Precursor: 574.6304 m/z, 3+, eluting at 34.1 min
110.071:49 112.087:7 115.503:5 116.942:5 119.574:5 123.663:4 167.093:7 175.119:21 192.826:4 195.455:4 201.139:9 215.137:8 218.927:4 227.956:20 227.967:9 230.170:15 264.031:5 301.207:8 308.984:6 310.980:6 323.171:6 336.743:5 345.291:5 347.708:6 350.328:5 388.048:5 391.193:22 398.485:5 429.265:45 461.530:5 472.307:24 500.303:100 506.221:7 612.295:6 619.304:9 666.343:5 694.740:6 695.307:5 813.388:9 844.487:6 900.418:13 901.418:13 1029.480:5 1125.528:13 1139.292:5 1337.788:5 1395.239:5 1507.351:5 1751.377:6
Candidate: (+229.16)-AQAPPQSGHIDSER
Estimated confidence: 99%
Runners-up: n/a
Modified residues: a TMT 6/10/11-plex tag on the N-terminus; Mass error: -0.1 ppm; Intensity explained: 66%; Bond coverage: 10 of 13; Source protein: X11Lbeta, isoform A (X11Lbeta, Q9W2S5); Position in protein: 1054-1067; Organism: Drosophila melanogaster; Order not shown by the fragments: P5-Q6, G8-H9, S12-E13
Fragment annotation:
110.071 49 H immonium
112.087 7 R-NH3 immonium
115.503 5 ?
116.942 5 ?
119.574 5 ?
123.663 4 ?
167.093 7 ?
175.119 21 y(1)
192.826 4 ?
195.455 4 ?
201.139 9 ?
215.137 8 ?
218.927 4 ?
227.956 20 ?
227.967 9 ?
230.170 15 tag ion
264.031 5 ?
301.207 8 b(1)
308.984 6 ?
310.980 6 ?
323.171 6 int PPQ
336.743 5 ?
345.291 5 ?
347.708 6 ?
350.328 5 ?
388.048 5 ?
391.193 22 y(3)
398.485 5 ?
429.265 45 b(2)
461.530 5 ?
472.307 24 a(3)
500.303 100 b(3)
506.221 7 y(4)
612.295 6 ?
619.304 9 y(5)
666.343 5 b(11)(2+)
694.740 6 ?
695.307 5 ?
813.388 9 y(7)
844.487 6 ?
900.418 13 y(8)
901.418 13 y(8)+i
1029.480 5 ?
1125.528 13 y(10)
1139.292 5 ?
1337.788 5 ?
1395.239 5 ?
1507.351 5 ?
1751.377 6 ?

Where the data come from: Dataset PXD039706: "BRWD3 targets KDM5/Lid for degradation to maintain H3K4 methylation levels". The analysed material came from Drosophila melanogaster. Recorded for this sample: material: embryos; time: 18-24 h after egg laying; extract: anti-HA immunoprecipitation; mixed conditions: BRWD3-HA IP and Oregon-R control IP, 3 replicates each. Protein cleavage by trypsin. Instrument = Orbitrap Fusion; fragmentation = HCD.